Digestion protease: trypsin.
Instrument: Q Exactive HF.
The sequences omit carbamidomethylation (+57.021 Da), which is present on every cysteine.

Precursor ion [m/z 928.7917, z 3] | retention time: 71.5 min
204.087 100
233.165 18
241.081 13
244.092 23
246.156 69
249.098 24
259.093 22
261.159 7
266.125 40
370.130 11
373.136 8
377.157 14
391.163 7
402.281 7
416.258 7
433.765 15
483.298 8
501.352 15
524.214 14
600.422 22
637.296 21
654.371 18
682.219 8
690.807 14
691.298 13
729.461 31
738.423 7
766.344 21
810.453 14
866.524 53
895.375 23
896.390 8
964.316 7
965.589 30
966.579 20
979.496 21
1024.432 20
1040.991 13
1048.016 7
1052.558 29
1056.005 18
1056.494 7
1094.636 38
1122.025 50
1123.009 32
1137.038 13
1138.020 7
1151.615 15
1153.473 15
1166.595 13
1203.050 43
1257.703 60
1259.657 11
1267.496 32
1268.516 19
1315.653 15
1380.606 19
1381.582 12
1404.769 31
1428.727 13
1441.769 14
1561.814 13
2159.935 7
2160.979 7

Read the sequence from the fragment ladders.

A neutral mass of 2783.353 Da follows from the precursor at m/z 928.7917 with charge 3+.

y ladder, starting at 19.018 for water plus a proton, read from the C-terminus:
y? 402.281: +383.263 = a gap of unknown composition
y? 501.352: +99.071 = V
y? 600.422: +99.070 = V
y? 729.461: +129.039 = E
y? 866.524: +137.063 = H
y? 965.589: +99.065 = V
y? 1094.636: +129.047 = E
y? 1257.703: +163.067 = Y
y? 1404.769: +147.066 = F
From the end of the y ladder to the whole peptide (MH+): 1379.59 = a gap of unknown composition

Stepping through the b ions from the N-terminus, beginning from a proton (1.007):
b2 266.125: +265.118 = a gap that could be H + Q
b4 524.214: +258.089 = tentatively E + E
b5 637.296: +113.082 = L/I
b6 766.344: +129.048 = E
b7 895.375: +129.031 = E
b8 1024.432: +129.057 = E
b9 1153.473: +129.041 = E
b10 1267.496: +114.023 = N

The complement of y 1404.769 lies 113.10 from b 1267.496: L/I

So far the sequence reads [265.118 Da][258.089 Da]LEEEENLFYEVHEVV[383.263 Da], with masses in place of the unread parts. Any L could be I.

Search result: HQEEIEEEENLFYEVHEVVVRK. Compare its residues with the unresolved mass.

265.118: HQ, 265.117 by calculation
258.089: EE, 258.085 by calculation
383.263: VRK, 383.264 by calculation
The peptide's calculated mass is 2783.340 Da.

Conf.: high, 99%
Fragment annotation:
mz,ion
233.165,internal LF-CO
241.081,internal EE-H2O
244.092,internal EN
249.098,b2-NH3
259.093,internal EE
261.159,internal LF
266.125,b2
373.136,internal EEN
377.157,b3-H2O
402.281,y3
433.765,y7 2+
483.298,y8 2+
501.352,y4
524.214,b4
600.422,y5
637.296,b5
690.807,b11 2+
729.461,y6
766.344,b6
866.524,y7
895.375,b7
965.589,y8
1024.432,b8
1094.636,y9
1153.473,b9
1257.703,y10
1267.496,b10
1315.653,y21-NH3 2+
1380.606,b11
1404.769,y11